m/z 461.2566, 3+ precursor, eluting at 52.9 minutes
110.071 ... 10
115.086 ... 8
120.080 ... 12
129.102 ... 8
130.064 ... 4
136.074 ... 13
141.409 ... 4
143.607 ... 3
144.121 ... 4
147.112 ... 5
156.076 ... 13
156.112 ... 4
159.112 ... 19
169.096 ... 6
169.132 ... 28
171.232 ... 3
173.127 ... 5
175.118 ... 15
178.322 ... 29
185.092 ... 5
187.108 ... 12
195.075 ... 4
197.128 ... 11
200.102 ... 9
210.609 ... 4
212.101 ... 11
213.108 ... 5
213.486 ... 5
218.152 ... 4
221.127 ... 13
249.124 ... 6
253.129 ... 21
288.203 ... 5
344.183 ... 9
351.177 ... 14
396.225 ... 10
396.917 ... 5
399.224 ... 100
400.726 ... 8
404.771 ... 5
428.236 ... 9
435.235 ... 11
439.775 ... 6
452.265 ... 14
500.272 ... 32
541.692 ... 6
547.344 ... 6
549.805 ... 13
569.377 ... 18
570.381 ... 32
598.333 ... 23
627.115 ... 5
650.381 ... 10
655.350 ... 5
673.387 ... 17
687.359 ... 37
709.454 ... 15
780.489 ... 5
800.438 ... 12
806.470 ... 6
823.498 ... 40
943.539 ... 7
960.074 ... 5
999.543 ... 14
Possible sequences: {"VSPVAQLPSHLPH": "very high"}
Modifications: none
Precursor mass error: -2.5 ppm
Explained intensity: 44%
Bond coverage: 8 of 12
Measured neutral mass: 1380.748 Da
Order taken from the database: A5-Q6, P8-L11
What each peak is: 110.071 -> immonium H | 156.076 -> y1+ | 159.112 -> a2+ | 169.096 -> b2-H2O+ | 187.108 -> b2+ | 253.129 -> y2+ | 344.183 -> y6++ | 396.225 -> PVAQ internal | 399.224 -> y11+++ | 400.726 -> y7++ | 428.236 -> y12+++ | 435.235 -> LPSH internal | 500.272 -> y9++ | 549.805 -> y10++ | 598.333 -> y11++ | 687.359 -> y6+ | 800.438 -> y7+ | 999.543 -> y9+

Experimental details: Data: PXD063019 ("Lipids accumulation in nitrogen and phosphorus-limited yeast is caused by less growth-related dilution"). Species in the dataset: Yarrowia lipolytica and Rhodotorula toruloides. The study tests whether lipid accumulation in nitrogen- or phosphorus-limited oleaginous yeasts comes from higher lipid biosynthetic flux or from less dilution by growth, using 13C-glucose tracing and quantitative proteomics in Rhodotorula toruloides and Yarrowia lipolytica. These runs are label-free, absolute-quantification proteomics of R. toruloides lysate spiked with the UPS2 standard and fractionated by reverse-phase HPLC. Experimental condition: strain: IFO0880; material: cells; method: label-free data-dependent acquisition, Orbitrap Fusion Lumos. Protease: trypsin. Peptide fragmentation: HCD.